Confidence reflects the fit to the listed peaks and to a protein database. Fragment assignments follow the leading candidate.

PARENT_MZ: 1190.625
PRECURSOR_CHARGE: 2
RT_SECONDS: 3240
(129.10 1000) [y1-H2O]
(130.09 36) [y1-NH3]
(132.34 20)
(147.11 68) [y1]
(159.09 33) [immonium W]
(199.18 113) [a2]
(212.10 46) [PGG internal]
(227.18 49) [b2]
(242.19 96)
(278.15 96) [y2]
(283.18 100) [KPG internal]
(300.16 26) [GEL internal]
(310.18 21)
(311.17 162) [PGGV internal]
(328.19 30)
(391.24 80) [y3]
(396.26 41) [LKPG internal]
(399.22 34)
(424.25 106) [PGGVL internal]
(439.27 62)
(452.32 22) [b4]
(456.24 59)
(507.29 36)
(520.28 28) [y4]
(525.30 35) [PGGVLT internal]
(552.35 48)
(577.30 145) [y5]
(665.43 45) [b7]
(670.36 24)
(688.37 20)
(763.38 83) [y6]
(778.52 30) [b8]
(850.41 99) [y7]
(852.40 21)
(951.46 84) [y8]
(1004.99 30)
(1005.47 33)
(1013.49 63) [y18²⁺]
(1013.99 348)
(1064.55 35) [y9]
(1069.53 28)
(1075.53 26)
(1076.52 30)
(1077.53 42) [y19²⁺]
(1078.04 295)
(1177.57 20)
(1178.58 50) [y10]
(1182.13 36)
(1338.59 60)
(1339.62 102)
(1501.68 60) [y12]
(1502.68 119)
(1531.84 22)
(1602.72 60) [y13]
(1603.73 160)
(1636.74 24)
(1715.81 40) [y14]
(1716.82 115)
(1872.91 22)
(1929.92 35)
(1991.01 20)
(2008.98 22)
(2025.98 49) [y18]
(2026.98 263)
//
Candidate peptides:
#1 LLKPGGVLTYC(+57.02)NLTSWGELMK: 99%
Modifications: carbamidomethylation on C11
Calculated monoisotopic mass: 2379.2331 Da
Bond coverage: 16 of 20
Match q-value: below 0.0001
Source protein: Guanidinoacetate N-methyltransferase (GAMT, Q14353)
Organism: Homo sapiens

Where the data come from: The sample was prepared from Homo sapiens. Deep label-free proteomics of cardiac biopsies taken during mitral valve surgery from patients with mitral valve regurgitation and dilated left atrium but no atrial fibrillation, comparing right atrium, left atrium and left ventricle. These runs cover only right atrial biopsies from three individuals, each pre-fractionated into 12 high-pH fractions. Experimental condition: material: right atrium biopsy; clinical group: mitral valve regurgitation; fraction: 6. Digested with trypsin. Fragment spectra were generated by HCD and measured on Q Exactive.